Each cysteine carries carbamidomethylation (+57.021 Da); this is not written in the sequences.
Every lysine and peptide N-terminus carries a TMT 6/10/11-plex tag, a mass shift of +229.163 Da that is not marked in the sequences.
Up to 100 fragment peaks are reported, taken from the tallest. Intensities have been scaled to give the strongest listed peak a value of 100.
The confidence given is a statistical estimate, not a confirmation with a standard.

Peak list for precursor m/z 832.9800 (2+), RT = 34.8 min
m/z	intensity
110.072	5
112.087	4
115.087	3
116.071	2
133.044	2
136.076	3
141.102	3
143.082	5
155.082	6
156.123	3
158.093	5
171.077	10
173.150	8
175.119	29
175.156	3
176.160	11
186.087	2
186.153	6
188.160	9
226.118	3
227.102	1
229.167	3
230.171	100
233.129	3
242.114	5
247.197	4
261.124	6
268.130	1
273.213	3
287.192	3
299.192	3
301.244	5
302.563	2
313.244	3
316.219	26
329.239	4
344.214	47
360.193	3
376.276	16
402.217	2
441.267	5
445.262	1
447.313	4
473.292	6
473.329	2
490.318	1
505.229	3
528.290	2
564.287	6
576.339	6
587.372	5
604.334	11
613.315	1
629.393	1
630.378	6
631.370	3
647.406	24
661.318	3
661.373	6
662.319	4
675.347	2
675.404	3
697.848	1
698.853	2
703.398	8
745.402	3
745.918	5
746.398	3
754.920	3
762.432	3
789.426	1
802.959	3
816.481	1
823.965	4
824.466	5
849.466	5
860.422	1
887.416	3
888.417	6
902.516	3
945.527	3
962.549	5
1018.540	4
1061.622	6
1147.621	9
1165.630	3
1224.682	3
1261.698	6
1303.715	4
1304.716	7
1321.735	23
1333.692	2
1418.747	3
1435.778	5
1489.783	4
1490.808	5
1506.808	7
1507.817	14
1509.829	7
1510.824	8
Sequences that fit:
1. NPYVLSDKDR - almost certain, 99%
Modifications: only the fixed ones
Elemental formula: C68[13C]8H123N17[15N]2O22
Theoretical neutral mass: 1663.9299 Da
Precursor error: +9.3 ppm
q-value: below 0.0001
Protein match: Leucyl-cystinyl aminopeptidase (Lnpep, Q8C129)
Location: 719-728
Species: Mus musculus
Measured neutral mass: 1663.945 Da
Peak identities:
y1	175.119
y3	647.406
y4	762.432
y5	849.466
y6	962.549
y7	1061.622
y8	1224.682
y9	1321.735
y9++	661.373
b1	344.214
b2	441.267
b3	604.334
b4	703.398
b5	816.481
b7	1018.540
b9++	745.918
y1-NH3	158.093
y3-H2O	629.393
y3-NH3	630.378
y4-NH3	745.402
y6-NH3	945.527
y9-H2O	1303.715
y9-NH3	1304.716
a1	316.219
a3	576.339
a4	675.404
prec-H2O++	823.965
prec-NH3++	824.466
internal PYV	360.193
imm. R-NH3	112.087
imm. Y	136.076
cleaved tag	230.171

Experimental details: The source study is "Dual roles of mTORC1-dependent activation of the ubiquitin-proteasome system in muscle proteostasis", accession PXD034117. The sample was sourced from Mus musculus. Digestion: trypsin. MS instrument: Q Exactive HF.